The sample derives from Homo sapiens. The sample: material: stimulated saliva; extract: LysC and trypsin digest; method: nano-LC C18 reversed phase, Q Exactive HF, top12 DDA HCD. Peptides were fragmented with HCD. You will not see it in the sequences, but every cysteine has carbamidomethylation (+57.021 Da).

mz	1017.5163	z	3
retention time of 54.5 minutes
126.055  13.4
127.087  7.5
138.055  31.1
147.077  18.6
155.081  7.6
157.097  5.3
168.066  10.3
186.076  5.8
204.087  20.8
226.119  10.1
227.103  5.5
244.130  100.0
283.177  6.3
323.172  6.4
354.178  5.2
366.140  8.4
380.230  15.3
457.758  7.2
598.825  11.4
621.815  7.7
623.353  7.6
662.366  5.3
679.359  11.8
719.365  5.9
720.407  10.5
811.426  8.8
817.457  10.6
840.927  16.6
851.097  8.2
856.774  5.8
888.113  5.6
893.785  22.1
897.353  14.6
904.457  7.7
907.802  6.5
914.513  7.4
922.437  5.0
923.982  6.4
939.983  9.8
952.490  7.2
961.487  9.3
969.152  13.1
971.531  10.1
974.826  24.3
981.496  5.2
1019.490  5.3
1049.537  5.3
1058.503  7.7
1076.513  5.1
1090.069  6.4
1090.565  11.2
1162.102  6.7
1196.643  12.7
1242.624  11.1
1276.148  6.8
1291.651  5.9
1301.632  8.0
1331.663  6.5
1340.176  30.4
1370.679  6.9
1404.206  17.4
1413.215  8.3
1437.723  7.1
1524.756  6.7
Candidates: {"SSRSPPGKPQGPPPQGGNQPQGPPPPPGKPQ": "fairly confident, 90%"}
Modified residues: none; Chemical formula: C133H208N42O41; Matched intensity: 41%
Fragment annotation: 147.077 is y1, 226.119 is y2-H2O, 227.103 is y2-NH3, 244.130 is y2, 283.177 is PGK internal, 323.172 is PPQ internal, 354.178 is QPQ internal, 380.230 is PPGK internal, 457.758 is y9²⁺, 598.825 is y12²⁺, 623.353 is y6, 720.407 is y7, 817.457 is y8, 840.927 is y17²⁺, 914.513 is y9, 971.531 is y10, 1196.643 is y12, 1331.663 is b28-NH3²⁺, 1340.176 is b28²⁺